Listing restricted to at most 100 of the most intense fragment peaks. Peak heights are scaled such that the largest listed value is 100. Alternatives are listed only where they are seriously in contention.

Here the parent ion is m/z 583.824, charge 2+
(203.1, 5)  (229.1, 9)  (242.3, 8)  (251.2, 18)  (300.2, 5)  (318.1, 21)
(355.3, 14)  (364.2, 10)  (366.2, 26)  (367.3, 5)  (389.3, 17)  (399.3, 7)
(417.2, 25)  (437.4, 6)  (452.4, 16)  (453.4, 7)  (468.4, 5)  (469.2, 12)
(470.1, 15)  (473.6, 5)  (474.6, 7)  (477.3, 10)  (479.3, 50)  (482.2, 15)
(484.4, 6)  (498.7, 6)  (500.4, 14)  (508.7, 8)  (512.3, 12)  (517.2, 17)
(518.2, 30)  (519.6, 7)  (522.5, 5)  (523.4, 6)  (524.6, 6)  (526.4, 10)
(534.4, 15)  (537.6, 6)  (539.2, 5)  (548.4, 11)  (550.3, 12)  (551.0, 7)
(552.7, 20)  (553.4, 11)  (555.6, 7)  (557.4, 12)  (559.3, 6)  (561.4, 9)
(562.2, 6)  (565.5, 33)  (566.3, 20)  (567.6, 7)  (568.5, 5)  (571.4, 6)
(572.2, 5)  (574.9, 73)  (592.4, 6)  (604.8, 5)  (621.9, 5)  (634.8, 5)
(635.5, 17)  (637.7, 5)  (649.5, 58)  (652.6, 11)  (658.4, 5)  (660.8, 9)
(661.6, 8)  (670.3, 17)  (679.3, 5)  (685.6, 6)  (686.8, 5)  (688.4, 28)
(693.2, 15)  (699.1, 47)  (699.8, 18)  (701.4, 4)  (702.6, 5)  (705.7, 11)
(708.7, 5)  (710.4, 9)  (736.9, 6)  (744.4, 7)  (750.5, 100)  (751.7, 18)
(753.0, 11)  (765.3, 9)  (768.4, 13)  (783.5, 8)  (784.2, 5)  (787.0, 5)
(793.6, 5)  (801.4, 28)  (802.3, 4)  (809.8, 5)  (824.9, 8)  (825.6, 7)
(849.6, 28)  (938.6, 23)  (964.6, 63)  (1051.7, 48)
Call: TTDVTGIIHLP (near certain)
Mods: none; Chemical formula: C52H87N13O17; Cleavages seen: 9 of 10; Source protein: Elongation factor Tu (tuf, P33166); Protein's organism: Bacillus subtilis; Measured neutral mass: 1165.633 Da; Stretches of unproven order: none
What each peak is: 750.5 is y(7); 574.9 is precursor-H2O²⁺; 964.6 is y(9); 649.5 is y(6); 479.3 is y(4); 1051.7 is b(10); 518.2 is b(5); 801.4 is b(8); 849.6 is y(8); 688.4 is b(7); 366.2 is y(3); 417.2 is b(4); 938.6 is b(9); 318.1 is b(3); 751.7 is y(7) M+1; 670.3 is b(7)-H2O; 389.3 is a(4); 500.4 is b(5)-H2O; 557.4 is b(6)-H2O; 229.1 is y(2); 783.5 is b(8)-H2O; 399.3 is b(4)-H2O; 592.4 is y(5); 300.2 is b(3)-H2O; 367.3 is y(3) M+1; 203.1 is b(2); 802.3 is b(8) M+1

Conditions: Species: Bacillus subtilis subsp. subtilis str. 168. Enzyme: trypsin. The experiment used CID for fragmentation. Fragment tolerance: 0.5 m/z.